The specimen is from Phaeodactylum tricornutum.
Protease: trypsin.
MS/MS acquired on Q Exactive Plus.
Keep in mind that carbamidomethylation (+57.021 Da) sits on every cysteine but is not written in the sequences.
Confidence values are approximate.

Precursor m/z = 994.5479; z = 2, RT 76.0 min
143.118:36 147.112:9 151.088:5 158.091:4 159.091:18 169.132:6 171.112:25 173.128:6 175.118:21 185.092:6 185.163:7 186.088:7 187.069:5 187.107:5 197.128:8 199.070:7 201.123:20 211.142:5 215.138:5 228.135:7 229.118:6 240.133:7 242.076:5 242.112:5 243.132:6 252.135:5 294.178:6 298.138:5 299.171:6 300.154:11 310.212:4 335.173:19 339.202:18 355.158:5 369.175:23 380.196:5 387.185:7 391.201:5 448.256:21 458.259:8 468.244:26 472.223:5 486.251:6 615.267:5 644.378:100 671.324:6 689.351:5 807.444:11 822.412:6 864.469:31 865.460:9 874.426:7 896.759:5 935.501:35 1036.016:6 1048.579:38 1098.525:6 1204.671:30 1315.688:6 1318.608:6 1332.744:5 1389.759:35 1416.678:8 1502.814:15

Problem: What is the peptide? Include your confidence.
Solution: GIESVLGQGVIAGYPVLGMK
Posterior probability: 99%

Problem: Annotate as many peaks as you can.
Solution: 644.378 = y6, 1048.579 = y10, 143.118 = a2, 935.501 = y9, 1389.759 = y14, 864.469 = y8, 1204.671 = y12, 468.244 = b5-H2O, 171.112 = b2, 369.175 = b4-H2O, 448.256 = y4, 335.173 = y3, 1502.814 = y15, 300.154 = b3, 807.444 = y7, 147.112 = y1, 197.128 = int PV, 458.259 = a5, 186.088 = int GQ, 387.185 = b4, 486.251 = b5, 1315.688 = y13-NH3, 243.132 = int IE, 169.132 = int PV-CO, 299.171 = int LGQ, 1332.744 = y13, 187.107 = int SV, 215.138 = int IE-CO, 158.091 = int GQ-CO, 310.212 = int PVL

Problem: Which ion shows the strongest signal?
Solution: For m/z 644.378, the assignment is y6: the last 6 residues (PVLGMK), charge 1+.

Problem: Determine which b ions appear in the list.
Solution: b2, b3, b4 and b5.

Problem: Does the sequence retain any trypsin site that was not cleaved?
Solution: No.